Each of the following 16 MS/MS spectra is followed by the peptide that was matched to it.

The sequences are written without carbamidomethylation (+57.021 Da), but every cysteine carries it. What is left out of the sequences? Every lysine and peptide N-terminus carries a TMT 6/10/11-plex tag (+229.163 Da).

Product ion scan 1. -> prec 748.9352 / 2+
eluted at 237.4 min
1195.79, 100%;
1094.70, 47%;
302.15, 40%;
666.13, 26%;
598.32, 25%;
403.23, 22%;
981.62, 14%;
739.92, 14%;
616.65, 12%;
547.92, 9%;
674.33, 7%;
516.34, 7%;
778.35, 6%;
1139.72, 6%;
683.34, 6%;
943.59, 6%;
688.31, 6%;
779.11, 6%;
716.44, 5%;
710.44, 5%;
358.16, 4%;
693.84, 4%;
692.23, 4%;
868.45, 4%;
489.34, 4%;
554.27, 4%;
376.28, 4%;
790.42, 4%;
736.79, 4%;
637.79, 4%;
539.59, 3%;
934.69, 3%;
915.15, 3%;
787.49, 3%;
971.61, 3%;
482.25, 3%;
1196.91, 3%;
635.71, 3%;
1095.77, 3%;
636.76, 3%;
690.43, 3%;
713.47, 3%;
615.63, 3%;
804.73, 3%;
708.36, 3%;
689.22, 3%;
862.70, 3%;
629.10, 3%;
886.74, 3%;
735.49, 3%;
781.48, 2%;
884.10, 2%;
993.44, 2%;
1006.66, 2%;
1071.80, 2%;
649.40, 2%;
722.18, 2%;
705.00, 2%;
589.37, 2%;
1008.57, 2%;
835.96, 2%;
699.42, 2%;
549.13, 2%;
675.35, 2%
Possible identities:
#1 QPVGVASIITPW (secure)
Peak annotations: 302.15 y2; 403.23 y3; 516.34 y4; 710.44 b5; 716.44 y6; 739.92 precursor-H2O++; 781.48 b6; 787.49 y7; 943.59 y9; 981.62 b8; 1094.70 b9; 1095.77 b9 iso1; 1139.72 y11; 1195.79 b10; 1196.91 b10 iso1

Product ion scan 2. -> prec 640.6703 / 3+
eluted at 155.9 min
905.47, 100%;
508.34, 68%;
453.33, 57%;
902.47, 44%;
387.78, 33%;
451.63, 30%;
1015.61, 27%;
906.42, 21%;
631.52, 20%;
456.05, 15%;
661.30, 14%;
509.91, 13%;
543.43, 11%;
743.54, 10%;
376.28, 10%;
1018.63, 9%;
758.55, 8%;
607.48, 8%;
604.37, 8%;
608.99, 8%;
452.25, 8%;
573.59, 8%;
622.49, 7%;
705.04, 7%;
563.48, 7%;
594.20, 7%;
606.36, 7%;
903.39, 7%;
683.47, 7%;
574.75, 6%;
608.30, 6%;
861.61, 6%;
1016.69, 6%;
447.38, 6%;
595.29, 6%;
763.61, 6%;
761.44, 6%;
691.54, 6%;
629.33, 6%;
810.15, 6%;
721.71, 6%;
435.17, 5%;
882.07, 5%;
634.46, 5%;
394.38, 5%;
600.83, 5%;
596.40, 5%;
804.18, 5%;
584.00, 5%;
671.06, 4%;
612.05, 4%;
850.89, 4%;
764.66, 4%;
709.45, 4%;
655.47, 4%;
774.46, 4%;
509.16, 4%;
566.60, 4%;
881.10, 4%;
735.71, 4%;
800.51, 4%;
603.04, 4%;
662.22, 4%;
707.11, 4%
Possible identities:
#1 GPNYLQIPVNCPYR (secure)
Peak annotations: 387.78 b5++; 435.17 y3; 453.33 y7++; 508.34 b7++; 509.91 y8++; 661.30 b4; 662.22 b4 iso1; 709.45 y5; 743.54 b11++; 774.46 b5; 902.47 b6; 903.39 b6 iso1; 905.47 y7; 906.42 y7 iso1; 1015.61 b7; 1016.69 b7 iso1; 1018.63 y8

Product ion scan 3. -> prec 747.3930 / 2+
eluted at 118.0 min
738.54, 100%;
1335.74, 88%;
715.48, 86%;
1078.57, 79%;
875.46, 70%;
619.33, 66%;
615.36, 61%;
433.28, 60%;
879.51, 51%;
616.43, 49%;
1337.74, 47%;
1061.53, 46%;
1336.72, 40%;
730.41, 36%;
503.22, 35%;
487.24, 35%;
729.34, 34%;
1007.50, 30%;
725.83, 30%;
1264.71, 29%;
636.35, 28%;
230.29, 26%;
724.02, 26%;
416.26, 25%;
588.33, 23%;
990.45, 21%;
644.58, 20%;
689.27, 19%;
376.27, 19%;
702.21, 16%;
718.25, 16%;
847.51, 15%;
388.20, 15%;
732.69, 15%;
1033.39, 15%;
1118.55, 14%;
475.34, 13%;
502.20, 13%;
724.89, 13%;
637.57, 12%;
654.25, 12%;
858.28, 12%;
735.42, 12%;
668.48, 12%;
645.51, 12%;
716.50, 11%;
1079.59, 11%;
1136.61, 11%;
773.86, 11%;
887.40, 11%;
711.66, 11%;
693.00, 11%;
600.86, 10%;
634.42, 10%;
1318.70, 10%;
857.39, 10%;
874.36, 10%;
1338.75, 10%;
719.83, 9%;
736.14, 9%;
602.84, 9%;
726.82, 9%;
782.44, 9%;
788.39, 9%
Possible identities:
#1 WAQMEGEGK (secure)
Peak annotations: 376.27 y1; 388.20 a1; 416.26 b1; 433.28 y2; 487.24 b2; 615.36 b3; 619.33 y4; 729.34 b4-NH3; 738.54 precursor-H2O++; 857.39 b5-H2O; 875.46 b5; 879.51 y6; 990.45 y7-NH3; 1007.50 y7; 1061.53 b7; 1078.57 y8; 1079.59 y8 iso1; 1118.55 b8

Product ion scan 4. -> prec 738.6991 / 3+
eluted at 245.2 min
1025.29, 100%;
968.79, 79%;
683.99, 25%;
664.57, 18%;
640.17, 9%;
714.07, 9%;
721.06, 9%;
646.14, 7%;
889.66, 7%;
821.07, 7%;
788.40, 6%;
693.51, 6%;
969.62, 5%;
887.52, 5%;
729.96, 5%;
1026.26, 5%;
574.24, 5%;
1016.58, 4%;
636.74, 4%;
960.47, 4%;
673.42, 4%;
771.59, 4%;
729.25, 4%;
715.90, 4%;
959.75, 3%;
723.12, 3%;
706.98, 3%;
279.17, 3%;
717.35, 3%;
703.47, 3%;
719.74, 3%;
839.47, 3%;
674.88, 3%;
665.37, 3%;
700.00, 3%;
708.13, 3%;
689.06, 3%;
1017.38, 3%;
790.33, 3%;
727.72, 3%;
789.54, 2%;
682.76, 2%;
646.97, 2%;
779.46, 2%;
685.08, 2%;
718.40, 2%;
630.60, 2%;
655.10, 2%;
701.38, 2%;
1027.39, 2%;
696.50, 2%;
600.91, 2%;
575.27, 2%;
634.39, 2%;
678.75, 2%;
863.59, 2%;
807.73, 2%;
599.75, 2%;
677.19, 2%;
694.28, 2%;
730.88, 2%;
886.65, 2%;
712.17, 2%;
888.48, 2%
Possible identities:
#1 WYLFGMGNEVDVHSALF (secure)
Peak annotations: 279.17 y2; 664.57 b9++; 673.42 y6; 714.07 b10++; 788.40 y7; 789.54 y7 iso1; 839.47 b4; 887.52 y8; 888.48 y8 iso1; 968.79 b15++; 1016.58 y9; 1025.29 b16++

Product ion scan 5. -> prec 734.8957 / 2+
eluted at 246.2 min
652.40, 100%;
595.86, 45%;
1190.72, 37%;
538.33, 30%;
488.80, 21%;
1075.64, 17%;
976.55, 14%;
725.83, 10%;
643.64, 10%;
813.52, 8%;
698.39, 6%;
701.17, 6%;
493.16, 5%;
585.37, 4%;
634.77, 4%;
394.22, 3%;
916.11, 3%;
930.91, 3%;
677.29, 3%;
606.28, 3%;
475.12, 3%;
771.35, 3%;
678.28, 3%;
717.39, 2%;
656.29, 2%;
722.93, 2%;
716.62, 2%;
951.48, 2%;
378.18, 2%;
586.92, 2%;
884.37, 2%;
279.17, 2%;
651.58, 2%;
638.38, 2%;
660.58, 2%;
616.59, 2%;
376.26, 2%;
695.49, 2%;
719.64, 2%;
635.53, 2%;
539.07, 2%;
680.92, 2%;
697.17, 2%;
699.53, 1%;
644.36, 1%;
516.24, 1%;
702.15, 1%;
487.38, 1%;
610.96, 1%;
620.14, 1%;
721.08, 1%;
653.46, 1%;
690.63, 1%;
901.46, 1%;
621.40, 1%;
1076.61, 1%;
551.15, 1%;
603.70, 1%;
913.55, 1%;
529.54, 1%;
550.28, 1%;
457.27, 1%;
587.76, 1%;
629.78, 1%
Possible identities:
#1 NLQLDYVDLF (secure)
Peak annotations: 279.17 y2; 394.22 y3; 493.16 y4; 585.37 b3; 638.38 y5-H2O; 656.29 y5; 698.39 b4; 699.53 b4 iso1; 725.83 precursor-H2O++; 771.35 y6; 813.52 b5; 884.37 y7; 976.55 b6; 1075.64 b7; 1076.61 b7 iso1; 1190.72 b8

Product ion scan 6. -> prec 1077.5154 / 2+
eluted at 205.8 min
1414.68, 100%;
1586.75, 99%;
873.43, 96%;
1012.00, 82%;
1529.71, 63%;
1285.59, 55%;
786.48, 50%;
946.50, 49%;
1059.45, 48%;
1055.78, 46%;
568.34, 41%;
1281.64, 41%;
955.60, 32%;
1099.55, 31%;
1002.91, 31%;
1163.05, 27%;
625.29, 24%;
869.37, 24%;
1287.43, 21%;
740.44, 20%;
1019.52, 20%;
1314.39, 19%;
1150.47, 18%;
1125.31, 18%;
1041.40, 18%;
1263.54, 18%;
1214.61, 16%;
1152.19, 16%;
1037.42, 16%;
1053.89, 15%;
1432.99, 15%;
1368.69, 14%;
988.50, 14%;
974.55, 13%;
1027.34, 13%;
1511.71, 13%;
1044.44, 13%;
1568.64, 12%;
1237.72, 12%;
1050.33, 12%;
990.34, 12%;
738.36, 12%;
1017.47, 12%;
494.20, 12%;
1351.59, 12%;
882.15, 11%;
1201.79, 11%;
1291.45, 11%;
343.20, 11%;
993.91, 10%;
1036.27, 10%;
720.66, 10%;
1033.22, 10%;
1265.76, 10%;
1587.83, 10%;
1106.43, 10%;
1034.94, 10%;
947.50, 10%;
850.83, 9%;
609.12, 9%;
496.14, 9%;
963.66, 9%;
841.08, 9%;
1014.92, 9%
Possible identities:
#1 IGEEQSPEDAEDGPPELL (secure)
Peak annotations: 343.20 b1; 568.34 y5; 625.29 y6; 740.44 y7; 786.48 b5; 869.37 y8; 873.43 b6; 1099.55 b8; 1214.61 b9; 1281.64 y12; 1285.59 b10; 1368.69 y13; 1414.68 b11; 1511.71 b12-H2O; 1529.71 b12; 1568.64 b13-H2O; 1586.75 b13; 1587.83 b13 iso1

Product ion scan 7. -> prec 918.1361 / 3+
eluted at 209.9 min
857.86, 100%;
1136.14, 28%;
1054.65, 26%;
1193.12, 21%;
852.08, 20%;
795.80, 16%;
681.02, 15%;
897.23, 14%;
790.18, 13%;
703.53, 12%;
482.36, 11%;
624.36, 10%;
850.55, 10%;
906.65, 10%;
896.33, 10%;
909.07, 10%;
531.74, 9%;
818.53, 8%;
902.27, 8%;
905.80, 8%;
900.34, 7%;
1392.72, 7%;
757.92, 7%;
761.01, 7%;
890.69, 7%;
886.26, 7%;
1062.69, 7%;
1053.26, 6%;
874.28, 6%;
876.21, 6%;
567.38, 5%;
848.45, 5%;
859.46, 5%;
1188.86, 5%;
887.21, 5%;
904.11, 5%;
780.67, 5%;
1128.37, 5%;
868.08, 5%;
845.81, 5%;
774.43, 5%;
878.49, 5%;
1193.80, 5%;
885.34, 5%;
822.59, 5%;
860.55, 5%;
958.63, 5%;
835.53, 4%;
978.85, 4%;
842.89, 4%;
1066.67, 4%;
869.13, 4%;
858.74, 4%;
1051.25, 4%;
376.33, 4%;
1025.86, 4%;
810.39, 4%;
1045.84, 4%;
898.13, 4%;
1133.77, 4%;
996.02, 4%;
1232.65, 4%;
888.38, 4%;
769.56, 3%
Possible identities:
#1 IHMPAALVANLCDDKYNWY (secure)
Peak annotations: 482.36 y3; 531.74 b8++; 567.38 b9++; 624.36 b10++; 681.02 b11++; 703.53 b15+++; 761.01 b12++; 790.18 b17-H2O+++ or b17-NH3+++; 795.80 b17+++; 818.53 b13++; 850.55 b6; 857.86 b18+++; 876.21 b14++; 1054.65 b15++; 1062.69 b8; 1133.77 b9; 1136.14 b16++; 1193.12 b17++; 1232.65 y7; 1392.72 y8

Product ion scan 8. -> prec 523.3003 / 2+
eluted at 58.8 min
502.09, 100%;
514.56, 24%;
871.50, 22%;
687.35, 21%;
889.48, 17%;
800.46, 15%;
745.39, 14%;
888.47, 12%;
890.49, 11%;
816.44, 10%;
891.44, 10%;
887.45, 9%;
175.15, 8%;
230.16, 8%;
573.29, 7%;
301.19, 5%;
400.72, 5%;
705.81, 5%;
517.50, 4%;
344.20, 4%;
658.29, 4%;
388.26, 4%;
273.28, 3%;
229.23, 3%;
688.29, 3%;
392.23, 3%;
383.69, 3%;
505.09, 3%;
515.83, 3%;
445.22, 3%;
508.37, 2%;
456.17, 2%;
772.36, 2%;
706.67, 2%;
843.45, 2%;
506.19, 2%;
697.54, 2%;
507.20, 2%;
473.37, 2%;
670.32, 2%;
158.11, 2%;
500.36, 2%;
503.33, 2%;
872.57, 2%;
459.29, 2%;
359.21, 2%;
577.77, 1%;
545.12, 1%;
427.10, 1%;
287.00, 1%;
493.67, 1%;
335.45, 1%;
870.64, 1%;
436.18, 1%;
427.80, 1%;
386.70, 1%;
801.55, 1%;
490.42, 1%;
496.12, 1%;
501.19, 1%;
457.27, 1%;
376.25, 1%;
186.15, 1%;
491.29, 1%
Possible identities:
#1 ASGQNLAR (secure)
Peak annotations: 175.15 y1; 273.28 a1; 301.19 b1; 388.26 b2; 445.22 b3; 456.17 y4-NH3; 514.56 precursor-H2O++; 573.29 b4; 658.29 y6; 687.35 b5; 688.29 b5 iso1; 745.39 y7; 772.36 a6; 800.46 b6; 801.55 b6 iso1; 871.50 b7; 872.57 b7 iso1

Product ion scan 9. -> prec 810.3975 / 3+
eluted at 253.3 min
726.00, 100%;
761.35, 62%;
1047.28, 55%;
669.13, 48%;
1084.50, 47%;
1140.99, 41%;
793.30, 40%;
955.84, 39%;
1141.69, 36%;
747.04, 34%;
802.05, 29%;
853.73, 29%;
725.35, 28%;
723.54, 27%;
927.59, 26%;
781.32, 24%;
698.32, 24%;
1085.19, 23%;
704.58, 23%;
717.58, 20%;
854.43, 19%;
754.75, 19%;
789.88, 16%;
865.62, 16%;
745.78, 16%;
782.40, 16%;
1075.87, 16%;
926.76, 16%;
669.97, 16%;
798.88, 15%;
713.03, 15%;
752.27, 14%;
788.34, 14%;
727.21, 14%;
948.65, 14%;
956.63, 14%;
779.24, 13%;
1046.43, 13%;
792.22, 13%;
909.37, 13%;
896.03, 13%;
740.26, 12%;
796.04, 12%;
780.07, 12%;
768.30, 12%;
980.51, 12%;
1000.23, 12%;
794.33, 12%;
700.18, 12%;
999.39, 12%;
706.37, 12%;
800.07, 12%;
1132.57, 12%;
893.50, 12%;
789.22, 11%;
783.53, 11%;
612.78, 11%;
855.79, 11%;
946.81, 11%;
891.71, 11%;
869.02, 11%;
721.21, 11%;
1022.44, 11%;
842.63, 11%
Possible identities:
#1 NYDGDVQSDILAQGFGSLGLM (probable)
Peak annotations: 669.13 b10++; 725.35 b11++; 761.35 b12++; 781.32 y8; 782.40 y8 iso1; 893.50 b6; 909.37 y9; 955.84 b16++; 980.51 y10; 1084.50 b19++; 1140.99 b20++

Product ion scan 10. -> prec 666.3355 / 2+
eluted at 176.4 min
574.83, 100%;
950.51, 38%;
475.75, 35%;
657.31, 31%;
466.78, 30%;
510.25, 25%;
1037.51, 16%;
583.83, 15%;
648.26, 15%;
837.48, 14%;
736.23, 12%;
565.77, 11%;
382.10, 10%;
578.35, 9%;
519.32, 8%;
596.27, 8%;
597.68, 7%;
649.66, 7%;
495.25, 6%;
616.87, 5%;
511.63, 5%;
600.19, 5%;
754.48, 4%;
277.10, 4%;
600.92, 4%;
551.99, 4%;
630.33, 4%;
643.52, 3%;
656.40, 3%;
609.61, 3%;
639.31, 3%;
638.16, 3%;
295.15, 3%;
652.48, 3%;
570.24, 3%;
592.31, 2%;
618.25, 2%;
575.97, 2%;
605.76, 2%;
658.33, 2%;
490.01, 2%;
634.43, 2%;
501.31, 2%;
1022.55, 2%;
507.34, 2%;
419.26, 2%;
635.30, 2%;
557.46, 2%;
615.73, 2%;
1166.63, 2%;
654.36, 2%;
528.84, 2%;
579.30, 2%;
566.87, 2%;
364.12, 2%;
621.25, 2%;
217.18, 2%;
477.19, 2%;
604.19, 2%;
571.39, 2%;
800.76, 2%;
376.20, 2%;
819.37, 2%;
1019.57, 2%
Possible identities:
#1 NYASATLSEF (secure)
Peak annotations: 277.10 y2-H2O; 295.15 y2; 382.10 y3; 495.25 y4; 507.34 b2; 578.35 b3; 579.30 b3 iso1; 596.27 y5; 648.26 b4-NH3; 657.31 precursor-H2O++; 736.23 b5 or y7-H2O; 754.48 y7; 819.37 b6-H2O; 837.48 b6; 950.51 b7; 1019.57 b8-H2O; 1037.51 b8; 1166.63 b9

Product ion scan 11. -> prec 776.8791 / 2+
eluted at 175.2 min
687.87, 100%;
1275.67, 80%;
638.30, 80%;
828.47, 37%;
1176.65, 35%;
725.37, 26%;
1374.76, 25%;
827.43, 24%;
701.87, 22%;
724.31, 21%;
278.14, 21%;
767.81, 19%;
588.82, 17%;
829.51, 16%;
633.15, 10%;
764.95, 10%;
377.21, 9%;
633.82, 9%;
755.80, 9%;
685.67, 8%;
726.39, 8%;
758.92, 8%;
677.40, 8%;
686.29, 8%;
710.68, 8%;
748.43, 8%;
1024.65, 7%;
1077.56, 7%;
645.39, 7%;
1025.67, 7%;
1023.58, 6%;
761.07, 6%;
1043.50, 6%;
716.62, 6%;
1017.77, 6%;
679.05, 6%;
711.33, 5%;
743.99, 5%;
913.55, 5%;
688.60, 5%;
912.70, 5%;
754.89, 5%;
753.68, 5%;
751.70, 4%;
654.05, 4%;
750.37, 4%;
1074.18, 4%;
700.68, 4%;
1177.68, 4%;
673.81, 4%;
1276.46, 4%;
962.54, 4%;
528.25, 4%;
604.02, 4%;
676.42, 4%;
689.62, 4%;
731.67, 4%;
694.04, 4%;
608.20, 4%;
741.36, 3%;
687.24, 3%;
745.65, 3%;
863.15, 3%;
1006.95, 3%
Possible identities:
#1 QLADSSMDVVVC (secure)
Peak annotations: 278.14 y2; 377.21 y3; 767.81 precursor-H2O++; 962.54 b7; 1077.56 b8; 1176.65 b9; 1275.67 b10; 1374.76 b11

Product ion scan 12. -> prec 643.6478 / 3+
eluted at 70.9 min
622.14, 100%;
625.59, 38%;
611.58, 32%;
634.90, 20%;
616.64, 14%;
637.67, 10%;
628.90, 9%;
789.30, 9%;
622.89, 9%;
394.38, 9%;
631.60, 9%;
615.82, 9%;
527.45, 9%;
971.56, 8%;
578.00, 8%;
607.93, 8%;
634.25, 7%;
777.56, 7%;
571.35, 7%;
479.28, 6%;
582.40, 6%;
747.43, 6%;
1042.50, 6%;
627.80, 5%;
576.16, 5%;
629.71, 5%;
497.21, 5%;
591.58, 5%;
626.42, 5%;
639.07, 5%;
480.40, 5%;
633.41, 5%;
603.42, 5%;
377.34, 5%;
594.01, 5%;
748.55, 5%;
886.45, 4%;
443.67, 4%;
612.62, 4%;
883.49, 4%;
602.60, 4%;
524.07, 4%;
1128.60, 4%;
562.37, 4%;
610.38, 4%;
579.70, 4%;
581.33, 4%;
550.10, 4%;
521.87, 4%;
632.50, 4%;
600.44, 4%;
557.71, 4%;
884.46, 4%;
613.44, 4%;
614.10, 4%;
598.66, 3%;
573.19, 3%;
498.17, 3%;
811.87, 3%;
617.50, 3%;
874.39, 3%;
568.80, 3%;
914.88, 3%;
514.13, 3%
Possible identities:
#1 CHLM(+15.99)VASHNEESIR at M+1 (secure)
Peak annotations: 394.38 b4++; 521.87 y9++; 527.45 b2; 571.35 y10++; 633.41 y5; 637.67 precursor-H2O+++; 747.43 y6; 886.45 b5; 971.56 y8; 1042.50 y9

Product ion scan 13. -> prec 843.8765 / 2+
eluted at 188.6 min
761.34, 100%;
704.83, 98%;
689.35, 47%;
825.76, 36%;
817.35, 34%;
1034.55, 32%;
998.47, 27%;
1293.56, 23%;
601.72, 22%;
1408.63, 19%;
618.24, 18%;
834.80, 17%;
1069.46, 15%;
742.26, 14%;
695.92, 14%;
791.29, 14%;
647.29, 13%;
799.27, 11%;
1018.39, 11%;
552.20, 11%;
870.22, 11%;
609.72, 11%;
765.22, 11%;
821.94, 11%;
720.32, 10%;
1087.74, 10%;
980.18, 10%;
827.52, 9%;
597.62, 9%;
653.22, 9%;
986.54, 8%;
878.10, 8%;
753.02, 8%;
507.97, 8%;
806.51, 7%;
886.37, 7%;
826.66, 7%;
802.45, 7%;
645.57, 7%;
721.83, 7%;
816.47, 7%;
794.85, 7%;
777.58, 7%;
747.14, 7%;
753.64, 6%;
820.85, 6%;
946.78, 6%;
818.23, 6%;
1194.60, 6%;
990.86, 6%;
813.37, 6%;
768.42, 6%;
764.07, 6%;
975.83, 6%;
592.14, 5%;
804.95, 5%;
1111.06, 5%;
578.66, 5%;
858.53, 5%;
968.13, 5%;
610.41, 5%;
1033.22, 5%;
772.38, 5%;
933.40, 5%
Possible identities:
#1 ECVAQGCCVDLF (secure)
Peak annotations: 618.24 b3; 653.22 y5; 689.35 b4; 799.27 b5-H2O; 813.37 y6; 817.35 b5; 818.23 b5 iso1; 834.80 precursor-H2O++; 870.22 y7; 998.47 y8; 1034.55 b7; 1069.46 y9; 1194.60 b8; 1293.56 b9; 1408.63 b10

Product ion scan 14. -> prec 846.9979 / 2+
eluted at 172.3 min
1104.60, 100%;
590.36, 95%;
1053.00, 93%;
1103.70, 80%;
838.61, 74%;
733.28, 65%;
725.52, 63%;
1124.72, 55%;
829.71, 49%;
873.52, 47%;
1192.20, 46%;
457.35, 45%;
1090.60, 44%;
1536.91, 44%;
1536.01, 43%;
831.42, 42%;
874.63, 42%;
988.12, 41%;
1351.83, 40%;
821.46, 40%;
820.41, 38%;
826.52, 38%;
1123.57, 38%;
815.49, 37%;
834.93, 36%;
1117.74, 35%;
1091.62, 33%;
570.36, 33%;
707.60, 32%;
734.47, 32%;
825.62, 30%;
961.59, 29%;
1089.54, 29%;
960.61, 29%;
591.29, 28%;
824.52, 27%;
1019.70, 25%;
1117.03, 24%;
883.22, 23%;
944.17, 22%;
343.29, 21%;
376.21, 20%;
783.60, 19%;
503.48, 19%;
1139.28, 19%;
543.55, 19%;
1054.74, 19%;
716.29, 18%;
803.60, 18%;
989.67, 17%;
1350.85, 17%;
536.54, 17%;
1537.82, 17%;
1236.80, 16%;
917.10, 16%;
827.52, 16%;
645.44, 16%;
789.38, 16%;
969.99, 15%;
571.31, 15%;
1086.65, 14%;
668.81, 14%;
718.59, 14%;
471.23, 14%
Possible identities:
#1 LNIYSPADLTK (secure)
Peak annotations: 343.29 b1; 376.21 y1; 457.35 b2; 570.36 b3; 571.31 b3 iso1; 590.36 y3; 591.29 y3 iso1; 716.29 b4-NH3; 733.28 b4; 734.47 b4 iso1; 820.41 b5; 873.52 y6; 960.61 y7; 1086.65 b8-NH3; 1103.70 b8; 1123.57 y8; 1236.80 y9; 1350.85 y10

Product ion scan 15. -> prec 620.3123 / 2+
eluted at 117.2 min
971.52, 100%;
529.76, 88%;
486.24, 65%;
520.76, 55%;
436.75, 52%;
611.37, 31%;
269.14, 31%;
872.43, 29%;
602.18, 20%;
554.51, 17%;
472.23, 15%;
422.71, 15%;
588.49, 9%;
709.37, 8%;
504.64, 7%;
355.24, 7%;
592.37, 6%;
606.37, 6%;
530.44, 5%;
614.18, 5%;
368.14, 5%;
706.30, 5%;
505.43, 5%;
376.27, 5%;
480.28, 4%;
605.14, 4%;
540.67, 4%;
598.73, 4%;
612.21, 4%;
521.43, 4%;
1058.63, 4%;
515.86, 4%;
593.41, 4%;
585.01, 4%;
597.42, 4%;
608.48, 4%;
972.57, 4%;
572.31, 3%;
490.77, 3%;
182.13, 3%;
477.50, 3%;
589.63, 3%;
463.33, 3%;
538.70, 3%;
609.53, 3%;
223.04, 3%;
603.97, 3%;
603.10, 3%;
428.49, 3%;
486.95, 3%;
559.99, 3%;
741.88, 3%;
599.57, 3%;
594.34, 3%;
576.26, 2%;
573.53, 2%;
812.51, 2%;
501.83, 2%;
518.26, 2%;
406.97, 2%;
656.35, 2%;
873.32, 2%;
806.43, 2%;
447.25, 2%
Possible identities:
#1 HINDYVSY (secure)
Peak annotations: 182.13 y1; 269.14 y2; 368.14 y3; 436.75 b5++; 480.28 b2; 486.24 b6++; 529.76 b7++; 576.26 b3-H2O; 611.37 precursor-H2O++; 709.37 b4; 872.43 b5; 971.52 b6; 972.57 b6 iso1; 1058.63 b7

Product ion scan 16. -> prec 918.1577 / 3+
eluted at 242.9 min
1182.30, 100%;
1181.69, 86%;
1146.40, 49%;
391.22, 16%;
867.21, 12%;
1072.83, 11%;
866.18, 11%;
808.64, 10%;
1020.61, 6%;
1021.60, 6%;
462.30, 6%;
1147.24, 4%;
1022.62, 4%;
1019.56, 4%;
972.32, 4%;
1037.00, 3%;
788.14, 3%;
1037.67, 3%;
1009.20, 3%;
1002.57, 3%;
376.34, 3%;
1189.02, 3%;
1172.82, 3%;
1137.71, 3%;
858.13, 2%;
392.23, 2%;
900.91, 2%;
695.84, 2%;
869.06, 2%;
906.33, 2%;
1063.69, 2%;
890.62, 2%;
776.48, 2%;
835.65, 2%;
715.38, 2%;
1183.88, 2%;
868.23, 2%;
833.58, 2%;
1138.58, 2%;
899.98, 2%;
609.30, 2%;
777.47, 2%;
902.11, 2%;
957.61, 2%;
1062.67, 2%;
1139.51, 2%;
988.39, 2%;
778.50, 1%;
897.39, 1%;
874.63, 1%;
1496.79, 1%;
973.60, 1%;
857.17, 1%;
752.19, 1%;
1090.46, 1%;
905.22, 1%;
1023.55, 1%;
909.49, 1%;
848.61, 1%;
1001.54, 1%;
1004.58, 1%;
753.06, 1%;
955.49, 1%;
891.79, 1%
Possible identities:
#1 AGLSLKDMDLIDVNEAFAPQF (probable)
Peak annotations: 391.22 y3; 392.23 y3 iso1; 462.30 y4; 808.64 b11++; 866.18 b12++; 1037.00 b15++; 1063.69 b16-H2O++; 1072.83 b16++; 1146.40 b17++; 1172.82 b18-H2O++; 1181.69 b18++

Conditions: Biological source: Rattus norvegicus. Sample details: strain: Han Wistar (RjHan:WI); time: 12 weeks on diet; diet: CDAA and CSAA animals mixed in one TMT plex. The protease here was trypsin. Recorded with CID fragmentation (instrument: Orbitrap Fusion Lumos). MS2 resolution: low (0.5 m/z tolerance).